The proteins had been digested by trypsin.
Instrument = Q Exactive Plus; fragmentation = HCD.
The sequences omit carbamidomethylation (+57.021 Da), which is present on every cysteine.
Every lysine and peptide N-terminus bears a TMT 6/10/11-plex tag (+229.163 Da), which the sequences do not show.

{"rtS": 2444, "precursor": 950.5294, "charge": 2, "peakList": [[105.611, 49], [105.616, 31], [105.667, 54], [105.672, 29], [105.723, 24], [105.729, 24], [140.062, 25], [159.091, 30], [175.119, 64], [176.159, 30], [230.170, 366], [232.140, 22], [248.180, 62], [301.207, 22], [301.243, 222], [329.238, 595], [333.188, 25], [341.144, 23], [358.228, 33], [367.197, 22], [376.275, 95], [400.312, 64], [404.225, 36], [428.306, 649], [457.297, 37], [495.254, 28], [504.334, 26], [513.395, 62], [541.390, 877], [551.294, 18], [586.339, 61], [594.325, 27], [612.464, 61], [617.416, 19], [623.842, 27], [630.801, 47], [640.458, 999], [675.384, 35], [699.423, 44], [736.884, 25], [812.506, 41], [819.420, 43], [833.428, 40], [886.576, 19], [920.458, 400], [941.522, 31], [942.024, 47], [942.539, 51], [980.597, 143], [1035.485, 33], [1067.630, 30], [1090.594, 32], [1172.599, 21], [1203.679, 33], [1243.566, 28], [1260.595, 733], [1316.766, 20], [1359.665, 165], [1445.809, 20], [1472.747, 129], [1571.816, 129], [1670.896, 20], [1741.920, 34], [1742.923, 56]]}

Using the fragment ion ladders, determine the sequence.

In neutral form, the 2+ precursor at m/z 950.5294 has a mass of 1899.044 Da.

For the y series, read from the C-terminus and start from water plus a proton (19.018):
y1 175.119: +156.101 = R
y2 232.140: +57.021 = G
y3 333.188: +101.048 = T
y4 404.225: +71.037 = A
y5 551.294: +147.069 = F
y(n) 833.428: +282.134 = a gap, not read here
y(n) 920.458: +87.030 = S
y(n) 1035.485: +115.027 = D
y(n) 1260.595: +225.110 = a mass that would fit P + Q
y(n) 1359.665: +99.070 = V
y(n) 1472.747: +113.082 = L/I
y(n) 1571.816: +99.069 = V
Interval from the last y ion to the full peptide (MH+): 328.24 = V with the terminal +229.16

b ions in order from the N-terminus, measured from a proton (1.007):
b1 329.238: +328.231 = V with the terminal +229.16
b2 428.306: +99.068 = V
b3 541.390: +113.084 = L/I
b4 640.458: +99.068 = V
b(n) 980.597: +340.139 = a gap, not read here
b(n) 1067.630: +87.033 = S

Sequence with mass gaps: VVLV[gap 225.110]DS[gap 282.134]FATGR. I and L are not distinguished.

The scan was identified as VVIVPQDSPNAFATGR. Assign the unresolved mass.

PQ weighs 225.111, for the gap of 225.110.
PNA weighs 282.133, for the gap of 282.134.
The peptide's calculated mass is 1899.042 Da.

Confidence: almost certain, 99%
Peak identities: [(640.458, "b4"), (541.390, "b3"), (1260.595, "y12"), (428.306, "b2"), (329.238, "b1"), (920.458, "y9"), (230.170, "tag ion"), (301.243, "a1"), (1359.665, "y13"), (980.597, "b7"), (1571.816, "y15"), (1472.747, "y14"), (175.119, "y1"), (400.312, "a2"), (513.395, "a3"), (612.464, "a4"), (630.801, "y12^2"), (942.024, "precursor-18^2+i"), (833.428, "y8"), (404.225, "y4"), (1035.485, "y10"), (941.522, "precursor-18^2"), (1067.630, "b8"), (1243.566, "y12-17"), (736.884, "y14^2"), (333.188, "y3"), (341.144, "internal-PQD"), (232.140, "y2"), (551.294, "y5")]